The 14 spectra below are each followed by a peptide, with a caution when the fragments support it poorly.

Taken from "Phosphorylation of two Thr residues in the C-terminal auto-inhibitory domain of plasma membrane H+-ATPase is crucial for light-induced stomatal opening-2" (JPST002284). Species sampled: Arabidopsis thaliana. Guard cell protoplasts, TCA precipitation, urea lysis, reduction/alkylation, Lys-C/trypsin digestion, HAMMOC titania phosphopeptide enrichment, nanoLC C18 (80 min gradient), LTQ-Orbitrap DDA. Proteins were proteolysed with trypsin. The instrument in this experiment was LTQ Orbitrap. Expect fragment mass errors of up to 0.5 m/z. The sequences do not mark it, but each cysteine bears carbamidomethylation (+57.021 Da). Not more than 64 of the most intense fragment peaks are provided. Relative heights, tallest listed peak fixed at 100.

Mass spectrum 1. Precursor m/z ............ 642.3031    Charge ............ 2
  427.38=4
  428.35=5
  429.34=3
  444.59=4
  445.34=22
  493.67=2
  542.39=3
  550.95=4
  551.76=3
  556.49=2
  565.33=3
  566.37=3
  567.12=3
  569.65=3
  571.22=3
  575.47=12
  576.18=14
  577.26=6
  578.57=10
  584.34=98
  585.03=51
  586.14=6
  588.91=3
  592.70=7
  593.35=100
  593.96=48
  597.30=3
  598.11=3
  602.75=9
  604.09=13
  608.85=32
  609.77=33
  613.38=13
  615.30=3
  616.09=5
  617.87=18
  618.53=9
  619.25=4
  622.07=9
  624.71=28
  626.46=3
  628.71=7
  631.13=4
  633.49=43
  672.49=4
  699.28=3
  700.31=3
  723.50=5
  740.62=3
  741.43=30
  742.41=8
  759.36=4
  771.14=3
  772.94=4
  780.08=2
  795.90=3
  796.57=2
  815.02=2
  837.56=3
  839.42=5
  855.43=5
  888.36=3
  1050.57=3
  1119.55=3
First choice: LSLDRSS[Phospho]PNSK, moderate, 75% / something else, very weak, 25%
Fragment ions: 445.34 y4; 699.28 y6 +SS[Phospho]; 855.43 y7 +R; 672.49 b6; 839.42 b7 +S[Phospho]; 1050.57 b9 +PN; 741.43 b7-98; 1119.55 b10-18; 593.35 precursor-98^2; 633.49 precursor-18^2; 742.41 b7-98+i

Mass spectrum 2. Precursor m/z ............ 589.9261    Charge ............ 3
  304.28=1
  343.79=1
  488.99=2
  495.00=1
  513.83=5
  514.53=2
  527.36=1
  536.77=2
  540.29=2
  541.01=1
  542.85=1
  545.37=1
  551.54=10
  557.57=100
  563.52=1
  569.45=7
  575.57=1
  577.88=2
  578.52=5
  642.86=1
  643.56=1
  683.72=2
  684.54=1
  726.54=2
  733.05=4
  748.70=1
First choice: TSQS[Phospho]EEPSRPREER, weak, 50% / TS[Phospho]QSEEPSRPREER, very weak, 30% / T[Phospho]SQSEEPSRPREER, very weak, 10%
The doubt is over which residue is modified.
Fragment ions (best match): 513.83 y8^2; 578.52 y9^2 +E; 726.54 y11^2 +S[Phospho]E; 733.05 b12^2; 569.45 y9-18^2; 557.57 precursor-98^3

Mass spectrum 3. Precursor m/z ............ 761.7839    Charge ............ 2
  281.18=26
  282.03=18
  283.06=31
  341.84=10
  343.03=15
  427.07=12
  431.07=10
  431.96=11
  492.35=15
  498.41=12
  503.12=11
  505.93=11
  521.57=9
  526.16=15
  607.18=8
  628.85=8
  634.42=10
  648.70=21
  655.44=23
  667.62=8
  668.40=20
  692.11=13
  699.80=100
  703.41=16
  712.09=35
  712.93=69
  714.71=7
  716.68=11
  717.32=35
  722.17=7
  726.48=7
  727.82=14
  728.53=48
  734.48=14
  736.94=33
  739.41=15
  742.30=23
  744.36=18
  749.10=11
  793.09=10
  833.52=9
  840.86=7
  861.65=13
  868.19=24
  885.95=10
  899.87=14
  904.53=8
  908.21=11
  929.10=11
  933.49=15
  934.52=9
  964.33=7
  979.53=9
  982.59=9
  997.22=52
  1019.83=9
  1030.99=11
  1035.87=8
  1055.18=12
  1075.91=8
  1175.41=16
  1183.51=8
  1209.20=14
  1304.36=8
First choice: DVVLVES[Phospho]S[Phospho]GEEEA, moderate, 75% / something else, very weak, 25%
Fragment ions: 868.19 y7; 997.22 y8 +E; 526.16 b5; 655.44 b6 +E; 1175.41 b10; 1304.36 b11 +E; 498.41 a5; 712.93 precursor-98^2

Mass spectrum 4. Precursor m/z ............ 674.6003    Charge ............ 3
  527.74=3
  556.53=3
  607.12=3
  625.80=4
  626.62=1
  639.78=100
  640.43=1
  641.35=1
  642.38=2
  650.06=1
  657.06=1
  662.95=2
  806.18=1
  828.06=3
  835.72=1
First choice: no peptide assigned

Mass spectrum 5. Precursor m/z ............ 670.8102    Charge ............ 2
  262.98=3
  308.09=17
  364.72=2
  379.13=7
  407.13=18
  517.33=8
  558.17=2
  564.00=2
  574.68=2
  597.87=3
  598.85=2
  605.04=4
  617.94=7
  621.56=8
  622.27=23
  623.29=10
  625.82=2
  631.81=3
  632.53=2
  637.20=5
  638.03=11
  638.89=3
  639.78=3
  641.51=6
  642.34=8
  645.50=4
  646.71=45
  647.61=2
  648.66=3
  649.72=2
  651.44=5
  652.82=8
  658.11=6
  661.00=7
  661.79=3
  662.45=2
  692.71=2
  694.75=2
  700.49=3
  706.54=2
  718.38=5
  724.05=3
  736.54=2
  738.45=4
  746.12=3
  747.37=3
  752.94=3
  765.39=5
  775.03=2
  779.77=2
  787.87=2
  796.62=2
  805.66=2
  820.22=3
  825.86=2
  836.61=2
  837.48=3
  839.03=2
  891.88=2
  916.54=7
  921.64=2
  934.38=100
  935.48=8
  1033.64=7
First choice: SGYVPTLPDS[Phospho]PK, strong, 90%
Chemical formula: C57H90N13O22P
Precursor error: -0.2 ppm
Cleavages seen: 3 of 11
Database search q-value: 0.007
Stretches of unproven order: S1-Y3, T6-K12
Fragment ions: 837.48 y7; 934.38 y8 +P; 517.33 y9^2 +V; 308.09 b3 +SGY; 407.13 b4 +V; 820.22 y7-17; 379.13 a4; 622.27 precursor-98^2

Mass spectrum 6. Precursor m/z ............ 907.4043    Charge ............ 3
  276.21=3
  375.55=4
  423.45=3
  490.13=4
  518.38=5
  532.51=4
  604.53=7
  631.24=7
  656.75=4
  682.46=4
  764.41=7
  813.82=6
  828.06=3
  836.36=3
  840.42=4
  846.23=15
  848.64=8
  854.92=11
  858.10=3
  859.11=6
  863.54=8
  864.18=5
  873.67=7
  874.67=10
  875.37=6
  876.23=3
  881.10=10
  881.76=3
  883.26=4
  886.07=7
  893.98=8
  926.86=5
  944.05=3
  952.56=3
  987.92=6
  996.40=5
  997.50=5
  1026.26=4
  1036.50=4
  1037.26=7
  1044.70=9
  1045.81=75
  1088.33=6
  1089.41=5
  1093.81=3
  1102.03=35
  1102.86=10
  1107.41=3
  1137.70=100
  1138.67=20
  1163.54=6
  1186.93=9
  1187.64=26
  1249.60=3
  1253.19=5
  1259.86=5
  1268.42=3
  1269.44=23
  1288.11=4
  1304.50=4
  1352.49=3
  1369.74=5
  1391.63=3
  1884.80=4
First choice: LAYVALDYEQELETAKS[Phospho]SS[Phospho]SVEK, very weak, 20% / LAYVALDYEQELETAKS[Phospho]SSS[Phospho]VEK, very weak, 20% / LAYVALDYEQELETAKSS[Phospho]S[Phospho]SVEK, very weak, 15% / LAYVALDYEQELETAKSS[Phospho]SS[Phospho]VEK, very weak, 15% / something else, very weak, 30%
The doubt is over which residue is modified.
Fragment ions (best match): 276.21 y2 +EK; 883.26 y7; 656.75 y11^2; 987.92 y16^2; 1045.81 y17^2 +D; 1102.03 y18^2 +L; 1137.70 y19^2 +A; 1186.93 y20^2 +V; 1268.42 y21^2 +Y; 518.38 b5; 631.24 b6 +L; 996.40 y17-98^2; 1036.50 y17-18^2; 1391.63 b12-17; 846.23 y21^3 or b15-18^2; 874.67 precursor-98^3

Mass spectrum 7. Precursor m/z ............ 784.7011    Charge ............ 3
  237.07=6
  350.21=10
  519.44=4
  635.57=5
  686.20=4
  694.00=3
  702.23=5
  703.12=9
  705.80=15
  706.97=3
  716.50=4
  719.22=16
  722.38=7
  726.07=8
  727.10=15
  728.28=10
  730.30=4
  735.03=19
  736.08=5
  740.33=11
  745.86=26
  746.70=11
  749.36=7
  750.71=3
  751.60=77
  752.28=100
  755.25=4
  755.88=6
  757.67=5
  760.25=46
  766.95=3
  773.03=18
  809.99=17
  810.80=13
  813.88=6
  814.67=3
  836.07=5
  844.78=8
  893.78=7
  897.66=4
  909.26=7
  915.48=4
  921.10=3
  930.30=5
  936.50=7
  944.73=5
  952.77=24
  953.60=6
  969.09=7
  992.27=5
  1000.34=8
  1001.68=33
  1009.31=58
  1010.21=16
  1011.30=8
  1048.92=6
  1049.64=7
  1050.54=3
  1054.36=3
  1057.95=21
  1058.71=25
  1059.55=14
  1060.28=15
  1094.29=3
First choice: none found

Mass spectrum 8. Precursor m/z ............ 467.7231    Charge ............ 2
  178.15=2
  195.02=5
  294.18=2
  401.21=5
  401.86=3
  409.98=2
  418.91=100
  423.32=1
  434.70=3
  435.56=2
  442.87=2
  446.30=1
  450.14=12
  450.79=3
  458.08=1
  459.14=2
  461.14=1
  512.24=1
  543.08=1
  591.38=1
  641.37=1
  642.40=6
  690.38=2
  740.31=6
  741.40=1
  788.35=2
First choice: GHVES[Phospho]VVK, strong, 95%
Chemical formula: C37H64N11O15P
Precursor error: -0.5 ppm
Cleavages seen: 1 of 7
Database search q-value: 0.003
Stretches of unproven order: G1-H2, V3-K8
Fragment ions: 740.31 y6; 195.02 b2 +GH; 642.40 y6-98; 591.38 b6-98; 690.38 b7-98; 418.91 precursor-98^2; 741.40 y6+i

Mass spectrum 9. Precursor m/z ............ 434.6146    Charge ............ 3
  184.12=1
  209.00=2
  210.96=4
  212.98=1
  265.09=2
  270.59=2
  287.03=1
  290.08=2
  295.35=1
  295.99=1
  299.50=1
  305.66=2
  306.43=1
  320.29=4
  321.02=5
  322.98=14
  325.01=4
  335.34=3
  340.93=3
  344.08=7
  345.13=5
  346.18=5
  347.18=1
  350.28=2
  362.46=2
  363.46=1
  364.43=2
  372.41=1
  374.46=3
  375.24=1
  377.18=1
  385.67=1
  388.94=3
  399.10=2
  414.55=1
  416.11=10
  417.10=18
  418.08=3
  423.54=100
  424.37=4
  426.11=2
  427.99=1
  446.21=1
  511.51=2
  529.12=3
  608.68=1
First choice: no reliable match

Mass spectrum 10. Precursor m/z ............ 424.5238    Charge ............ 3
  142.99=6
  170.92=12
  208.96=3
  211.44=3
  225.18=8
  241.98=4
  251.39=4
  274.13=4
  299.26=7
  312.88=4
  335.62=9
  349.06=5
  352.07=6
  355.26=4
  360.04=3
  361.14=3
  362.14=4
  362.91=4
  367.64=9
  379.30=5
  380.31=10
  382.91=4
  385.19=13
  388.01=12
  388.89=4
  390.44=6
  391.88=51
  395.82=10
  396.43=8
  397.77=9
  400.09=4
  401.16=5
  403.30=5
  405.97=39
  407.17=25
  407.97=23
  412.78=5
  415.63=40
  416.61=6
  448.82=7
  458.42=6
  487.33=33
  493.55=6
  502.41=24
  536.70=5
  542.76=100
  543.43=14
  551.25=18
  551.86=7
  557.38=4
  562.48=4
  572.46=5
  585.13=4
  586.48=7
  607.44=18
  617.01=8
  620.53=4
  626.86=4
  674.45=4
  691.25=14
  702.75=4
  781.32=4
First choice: GIQGFGS[Phospho]FNHK, moderate, 75% / something else, very weak, 25%
Fragment ions: 385.19 y6^2; 487.33 y8^2 +GF; 551.25 y9^2 +Q; 405.97 y10^3 +I; 170.92 b2 +GI; 299.26 b3 +Q; 380.31 y3-18; 502.41 y9-98^2; 391.88 precursor-98^3

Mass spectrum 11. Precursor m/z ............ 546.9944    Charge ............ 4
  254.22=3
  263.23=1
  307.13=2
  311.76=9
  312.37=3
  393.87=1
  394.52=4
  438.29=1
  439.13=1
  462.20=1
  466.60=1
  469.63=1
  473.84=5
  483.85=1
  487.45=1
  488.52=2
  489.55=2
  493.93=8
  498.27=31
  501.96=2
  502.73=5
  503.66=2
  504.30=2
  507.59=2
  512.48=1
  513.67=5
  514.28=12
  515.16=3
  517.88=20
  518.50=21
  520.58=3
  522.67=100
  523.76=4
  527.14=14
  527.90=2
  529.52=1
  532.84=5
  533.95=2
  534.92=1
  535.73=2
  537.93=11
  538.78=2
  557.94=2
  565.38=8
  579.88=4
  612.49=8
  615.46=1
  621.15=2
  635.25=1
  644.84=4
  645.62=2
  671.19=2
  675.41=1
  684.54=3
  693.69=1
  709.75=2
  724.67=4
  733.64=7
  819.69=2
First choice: not identified

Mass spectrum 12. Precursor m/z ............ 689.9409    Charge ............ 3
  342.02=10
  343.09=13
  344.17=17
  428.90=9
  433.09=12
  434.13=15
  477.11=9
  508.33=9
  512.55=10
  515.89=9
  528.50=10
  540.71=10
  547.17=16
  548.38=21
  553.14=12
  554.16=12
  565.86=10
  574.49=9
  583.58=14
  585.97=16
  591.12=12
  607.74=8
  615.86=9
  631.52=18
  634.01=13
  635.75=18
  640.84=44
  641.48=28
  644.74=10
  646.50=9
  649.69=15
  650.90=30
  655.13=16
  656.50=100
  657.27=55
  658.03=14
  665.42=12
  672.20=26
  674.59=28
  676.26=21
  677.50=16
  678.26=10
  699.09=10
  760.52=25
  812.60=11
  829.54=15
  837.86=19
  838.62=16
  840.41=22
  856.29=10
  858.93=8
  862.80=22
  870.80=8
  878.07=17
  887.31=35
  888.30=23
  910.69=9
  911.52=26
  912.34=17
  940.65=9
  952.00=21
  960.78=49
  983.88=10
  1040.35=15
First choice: unidentified

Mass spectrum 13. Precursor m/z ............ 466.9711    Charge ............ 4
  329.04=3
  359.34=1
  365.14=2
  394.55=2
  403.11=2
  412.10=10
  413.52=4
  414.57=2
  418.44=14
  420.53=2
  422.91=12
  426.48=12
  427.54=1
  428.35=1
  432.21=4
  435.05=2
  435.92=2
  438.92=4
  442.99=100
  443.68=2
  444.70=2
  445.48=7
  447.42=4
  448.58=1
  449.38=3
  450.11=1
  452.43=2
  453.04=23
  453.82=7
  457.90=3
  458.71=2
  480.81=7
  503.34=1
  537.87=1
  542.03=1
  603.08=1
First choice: no confident match

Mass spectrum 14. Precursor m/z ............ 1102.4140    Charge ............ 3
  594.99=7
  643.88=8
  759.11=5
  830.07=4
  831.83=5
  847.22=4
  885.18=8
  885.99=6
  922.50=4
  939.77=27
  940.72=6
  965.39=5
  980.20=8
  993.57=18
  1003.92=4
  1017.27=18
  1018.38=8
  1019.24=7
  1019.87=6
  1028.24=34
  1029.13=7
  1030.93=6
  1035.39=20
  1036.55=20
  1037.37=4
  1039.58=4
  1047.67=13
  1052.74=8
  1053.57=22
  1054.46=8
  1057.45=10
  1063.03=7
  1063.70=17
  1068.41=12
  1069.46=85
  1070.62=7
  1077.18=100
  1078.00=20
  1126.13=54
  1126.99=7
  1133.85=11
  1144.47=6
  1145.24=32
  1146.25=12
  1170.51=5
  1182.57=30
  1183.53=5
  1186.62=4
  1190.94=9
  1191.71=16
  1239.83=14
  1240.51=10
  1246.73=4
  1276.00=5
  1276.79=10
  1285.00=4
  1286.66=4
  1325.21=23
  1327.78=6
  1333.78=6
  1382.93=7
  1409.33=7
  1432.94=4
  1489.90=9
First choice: unassigned